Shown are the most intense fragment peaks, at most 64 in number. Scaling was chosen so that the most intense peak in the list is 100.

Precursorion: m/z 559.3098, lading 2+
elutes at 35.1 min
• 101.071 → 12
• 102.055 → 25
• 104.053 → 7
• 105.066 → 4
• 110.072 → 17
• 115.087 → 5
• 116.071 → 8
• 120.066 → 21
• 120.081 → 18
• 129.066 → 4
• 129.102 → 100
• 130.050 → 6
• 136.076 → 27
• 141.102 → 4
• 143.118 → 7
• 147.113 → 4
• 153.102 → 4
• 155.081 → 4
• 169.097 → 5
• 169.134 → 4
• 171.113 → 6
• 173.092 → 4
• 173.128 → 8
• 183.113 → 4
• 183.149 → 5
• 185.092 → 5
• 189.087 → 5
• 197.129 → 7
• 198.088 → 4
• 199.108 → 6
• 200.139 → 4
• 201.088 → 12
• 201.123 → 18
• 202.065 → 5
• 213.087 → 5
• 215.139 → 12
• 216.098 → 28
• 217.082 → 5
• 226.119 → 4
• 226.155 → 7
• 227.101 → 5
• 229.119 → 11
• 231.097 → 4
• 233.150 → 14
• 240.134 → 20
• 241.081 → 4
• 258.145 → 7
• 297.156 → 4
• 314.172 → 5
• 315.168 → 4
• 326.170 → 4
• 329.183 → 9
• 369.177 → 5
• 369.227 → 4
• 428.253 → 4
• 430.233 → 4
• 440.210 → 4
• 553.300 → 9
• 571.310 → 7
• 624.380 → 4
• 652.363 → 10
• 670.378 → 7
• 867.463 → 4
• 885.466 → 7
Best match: EKEALVSQLT [99%]
Mods: none
Formula: C48H84N12O18
Theoretical neutral mass: 1116.6027 Da
Explained intensity: 33%
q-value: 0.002
Precursor neutral mass: 1116.605 Da
Assignments: 101.071 -> imm. Q, 102.055 -> a1, 120.066 -> y1, 215.139 -> y2-H2O, 233.150 -> y2, 240.134 -> b2-H2O, 258.145 -> b2, 297.156 -> internal VSQ-H2O, 314.172 -> internal EAL, 315.168 -> internal VSQ, 329.183 -> internal KEA, 369.177 -> b3-H2O, 428.253 -> internal LVSQ, 430.233 -> y4-H2O, 440.210 -> b4-H2O, 553.300 -> b5-H2O, 571.310 -> b5, 652.363 -> b6-H2O, 670.378 -> b6, 867.463 -> b8-H2O, 885.466 -> b8

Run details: The biological source of the sample is Siniperca chuatsi. Recorded for this sample: material: fermented fish (Chouguiyu); treatment: spontaneous fermentation; time: 8 days fermentation; extract: peptide extract (0.01 M HCl, ethanol deproteinised). Digestion enzyme: none used. For these measurements the instrument was Q Exactive HF and fragmentation was done by HCD.